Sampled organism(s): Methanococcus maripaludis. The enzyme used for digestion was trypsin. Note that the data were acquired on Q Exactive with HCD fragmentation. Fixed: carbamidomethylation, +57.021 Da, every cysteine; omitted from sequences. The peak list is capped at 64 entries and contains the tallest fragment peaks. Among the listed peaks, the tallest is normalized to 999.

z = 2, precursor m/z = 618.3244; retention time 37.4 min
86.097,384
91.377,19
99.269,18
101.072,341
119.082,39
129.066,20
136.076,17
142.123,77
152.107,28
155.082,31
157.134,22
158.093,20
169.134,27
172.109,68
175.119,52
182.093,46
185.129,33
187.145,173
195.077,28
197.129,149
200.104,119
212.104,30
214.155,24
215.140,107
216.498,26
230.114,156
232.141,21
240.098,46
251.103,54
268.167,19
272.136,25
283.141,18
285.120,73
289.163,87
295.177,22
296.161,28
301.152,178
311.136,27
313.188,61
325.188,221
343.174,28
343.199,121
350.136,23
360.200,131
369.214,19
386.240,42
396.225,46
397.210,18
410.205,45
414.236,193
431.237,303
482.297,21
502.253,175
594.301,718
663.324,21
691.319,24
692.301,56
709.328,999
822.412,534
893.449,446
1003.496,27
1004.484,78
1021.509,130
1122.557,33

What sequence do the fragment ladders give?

Precursor record: m/z 618.3244 | charge 2+ | neutral mass 1234.634 Da.

y series, read from the C-terminus, starting from water plus a proton (19.018):
y1 175.119: +156.101 = R
y2 232.141: +57.022 = G
y3 289.163: +57.022 = G
y4 360.200: +71.037 = A
y5 431.237: +71.037 = A
y6 594.301: +163.064 = Y
y7 709.328: +115.027 = a gap consistent with D
y8 822.412: +113.084 = L/I
y9 893.449: +71.037 = A
y10 1021.509: +128.060 = Q
y11 1122.557: +101.048 = T
What remains between the final y ion and the whole peptide (MH+)? 113.08 = L/I

b ladder (N-terminus first), start = proton (1.007):
b2 215.140: +214.133 = possibly L/I + T
b3 343.199: +128.059 = Q
b4 414.236: +71.037 = A

The steps fix LTQAL<gap 115.027>YAAGGR, where a mass stands for residues that they leave open. Each L may be isoleucine.

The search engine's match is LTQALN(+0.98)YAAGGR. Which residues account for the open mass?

- N(+0.98): calculated 115.027, observed 115.027
Peptide mass: 1234.631 Da (calculated).

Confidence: 0.99
Annotation: 86.10 (imm(L/I)), 101.07 (imm(Q)), 129.07 (internal AG), 136.08 (imm(Y)), 157.13 (internal AL-CO), 158.09 (y1-NH3), 172.11 (internal QA-CO), 175.12 (y1), 185.13 (internal AL), 187.15 (a2), 197.13 (b2-H2O), 200.10 (internal QA), 212.10 (internal TQ-H2O), 215.14 (b2), 230.11 (internal TQ), 232.14 (y2), 272.14 (y3-NH3), 283.14 (internal TQA-H2O), 289.16 (y3), 301.15 (internal TQA), 313.19 (internal QAL), 325.19 (b3-H2O), 343.17 (y4-NH3), 343.20 (b3), 350.14 (internal N(+0.98)YA), 360.20 (y4), 386.24 (a4), 396.23 (b4-H2O), 397.21 (b4-NH3), 414.24 (b4), 431.24 (y5), 594.30 (y6), 692.30 (y7-NH3), 709.33 (y7), 822.41 (y8), 893.45 (y9), 1004.48 (y10-NH3), 1021.51 (y10), 1122.56 (y11)